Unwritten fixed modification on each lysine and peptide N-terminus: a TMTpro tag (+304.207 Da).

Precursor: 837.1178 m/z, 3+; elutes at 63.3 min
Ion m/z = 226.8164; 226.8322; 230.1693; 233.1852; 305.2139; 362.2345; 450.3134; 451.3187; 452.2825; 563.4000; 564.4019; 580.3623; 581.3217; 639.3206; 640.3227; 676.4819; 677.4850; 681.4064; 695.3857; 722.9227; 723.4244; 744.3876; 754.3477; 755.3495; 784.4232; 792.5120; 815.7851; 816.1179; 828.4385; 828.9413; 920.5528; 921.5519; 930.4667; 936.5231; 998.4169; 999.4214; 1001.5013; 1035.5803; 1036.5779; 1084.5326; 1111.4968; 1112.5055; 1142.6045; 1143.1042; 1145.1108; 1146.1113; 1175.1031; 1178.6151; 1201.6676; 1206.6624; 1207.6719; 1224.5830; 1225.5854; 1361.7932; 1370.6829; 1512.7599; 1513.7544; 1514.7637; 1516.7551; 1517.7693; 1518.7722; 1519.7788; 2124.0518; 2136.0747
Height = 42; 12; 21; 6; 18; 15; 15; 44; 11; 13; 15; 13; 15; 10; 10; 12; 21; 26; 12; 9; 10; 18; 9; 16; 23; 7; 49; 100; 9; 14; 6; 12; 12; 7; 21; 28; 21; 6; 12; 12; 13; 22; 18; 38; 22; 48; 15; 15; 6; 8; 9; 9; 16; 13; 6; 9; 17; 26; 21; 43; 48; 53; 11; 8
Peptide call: FEYWAM[Oxidation]PHKDEK
ID confidence: 99%
Monoisotopic mass: 2508.3293 Da
Mass error: +0.9 ppm
Intensity explained: 30%
Bonds covered: 9 of 11
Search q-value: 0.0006
Residues whose order the peaks leave open: P7-K9
What each peak is: 451.3187 = y(1) +K, 580.3623 = y(2) +E, 695.3857 = y(3) +D, 1361.7932 = y(6) +PHK, 681.4064 = y(6)^2, 452.2825 = b(1) +F, 581.3217 = b(2) +E, 744.3876 = b(3) +Y, 930.4667 = b(4) +W, 1001.5013 = b(5) +A, 1084.5326 = b(6)-CH4SO, 815.7851 = precursor-CH4SO^3, 305.2139 = cleaved tag, 816.1179 = precursor-CH4SO^3 iso1

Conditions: Protease: trypsin. The measurements were made on Orbitrap Fusion Lumos.